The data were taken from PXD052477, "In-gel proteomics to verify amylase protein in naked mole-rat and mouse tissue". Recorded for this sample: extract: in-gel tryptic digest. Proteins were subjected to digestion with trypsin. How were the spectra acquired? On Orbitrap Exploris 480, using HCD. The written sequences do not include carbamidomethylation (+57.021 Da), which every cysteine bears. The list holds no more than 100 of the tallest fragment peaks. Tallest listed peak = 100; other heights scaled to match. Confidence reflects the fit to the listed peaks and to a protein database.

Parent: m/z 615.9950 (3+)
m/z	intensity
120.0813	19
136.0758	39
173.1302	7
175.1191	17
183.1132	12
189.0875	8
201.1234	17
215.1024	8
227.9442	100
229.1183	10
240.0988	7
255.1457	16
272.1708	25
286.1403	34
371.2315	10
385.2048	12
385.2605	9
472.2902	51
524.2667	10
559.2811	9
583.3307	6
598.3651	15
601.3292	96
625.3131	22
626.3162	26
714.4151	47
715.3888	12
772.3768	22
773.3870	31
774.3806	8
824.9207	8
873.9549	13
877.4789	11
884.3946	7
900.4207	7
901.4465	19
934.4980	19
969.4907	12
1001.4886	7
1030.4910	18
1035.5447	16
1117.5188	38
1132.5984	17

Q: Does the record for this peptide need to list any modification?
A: No, nothing to report.

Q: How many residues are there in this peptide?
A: 17 residues in total.

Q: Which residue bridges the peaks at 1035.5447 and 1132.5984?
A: The distance between the peaks is 97.0537, which fits the residue mass of proline (P), 97.0528.

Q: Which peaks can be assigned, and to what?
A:
mz,ion
175.1191,y1 +R
272.1708,y2 +P
385.2605,y3 +L
472.2902,y4 +S
601.3292,y5 +E
714.4151,y6 +I
877.4789,y7 +Y
934.4980,y8 +G
1035.5447,y9 +T
1132.5984,y10 +P
229.1183,b2 +LD
286.1403,b3 +G
969.4907,b10
255.1457,y2-NH3
201.1234,a2
215.1024,int. VD
136.0758,Imm-Y

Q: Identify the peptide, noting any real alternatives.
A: LDGLVDTPTGYIESLPR
Confidence in the match: 99%